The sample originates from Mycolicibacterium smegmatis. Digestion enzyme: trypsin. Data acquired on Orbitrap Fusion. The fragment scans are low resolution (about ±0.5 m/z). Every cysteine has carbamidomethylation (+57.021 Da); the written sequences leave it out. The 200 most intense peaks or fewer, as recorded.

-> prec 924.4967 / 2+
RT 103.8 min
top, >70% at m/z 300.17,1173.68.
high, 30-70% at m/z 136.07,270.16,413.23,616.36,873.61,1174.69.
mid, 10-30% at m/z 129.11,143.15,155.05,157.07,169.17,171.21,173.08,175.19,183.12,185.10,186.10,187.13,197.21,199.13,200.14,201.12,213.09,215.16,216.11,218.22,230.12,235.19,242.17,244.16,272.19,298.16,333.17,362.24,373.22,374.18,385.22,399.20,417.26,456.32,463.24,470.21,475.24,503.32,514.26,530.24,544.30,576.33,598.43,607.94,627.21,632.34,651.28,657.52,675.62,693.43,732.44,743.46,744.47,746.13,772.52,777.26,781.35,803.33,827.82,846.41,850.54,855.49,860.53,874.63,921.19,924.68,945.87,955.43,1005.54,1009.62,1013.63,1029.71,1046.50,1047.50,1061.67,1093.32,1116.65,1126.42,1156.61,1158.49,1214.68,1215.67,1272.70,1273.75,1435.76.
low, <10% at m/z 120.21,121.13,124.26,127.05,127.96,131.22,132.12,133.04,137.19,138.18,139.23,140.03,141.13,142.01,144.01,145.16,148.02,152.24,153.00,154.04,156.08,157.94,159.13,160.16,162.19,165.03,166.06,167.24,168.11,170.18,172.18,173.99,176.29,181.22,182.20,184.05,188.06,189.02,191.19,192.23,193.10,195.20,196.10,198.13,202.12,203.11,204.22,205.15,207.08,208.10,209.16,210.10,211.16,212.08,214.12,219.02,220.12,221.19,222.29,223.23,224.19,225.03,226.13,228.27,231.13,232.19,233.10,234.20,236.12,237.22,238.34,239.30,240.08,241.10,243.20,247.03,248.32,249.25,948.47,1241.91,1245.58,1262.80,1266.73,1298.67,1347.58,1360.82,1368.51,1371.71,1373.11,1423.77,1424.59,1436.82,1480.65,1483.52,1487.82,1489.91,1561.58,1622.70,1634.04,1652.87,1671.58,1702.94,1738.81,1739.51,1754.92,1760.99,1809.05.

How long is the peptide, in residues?
Length: 18 residues.

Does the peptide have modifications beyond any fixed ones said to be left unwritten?
None to report.

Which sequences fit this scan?
#1 DIAIYVGSGQLDLGITGR - 0.98

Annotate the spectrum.
136.07 -> Imm-Y, 157.07 -> y1-H2O, 175.19 -> y1, 201.12 -> a2, 211.16 -> b2-H2O, 215.16 -> y2-NH3, 232.19 -> y2, 272.19 -> a3, 300.17 -> b3, 333.17 -> y3, 385.22 -> a4, 413.23 -> b4, 503.32 -> y5, 576.33 -> b5, 598.43 -> y6-H2O, 616.36 -> y6, 732.44 -> b7, 1029.71 -> y10, 1116.65 -> y11, 1156.61 -> y12-NH3, 1173.68 -> y12, 1174.69 -> y12+i, 1214.68 -> b12-H2O, 1215.67 -> b12-H2O+i, 1272.70 -> y13, 1273.75 -> y13+i, 1435.76 -> y14, 1436.82 -> y14+i, 1487.82 -> a15

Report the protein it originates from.
ATP phosphoribosyltransferase (hisG, A0QZX1), residues 56 to 73.

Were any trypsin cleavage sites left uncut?
Count: 0.

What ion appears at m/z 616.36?
The peak at m/z 616.36 belongs to y6, i.e. the last 6 residues (LGITGR), charge 1+.

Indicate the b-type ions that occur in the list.
b3, b4, b5 and b7.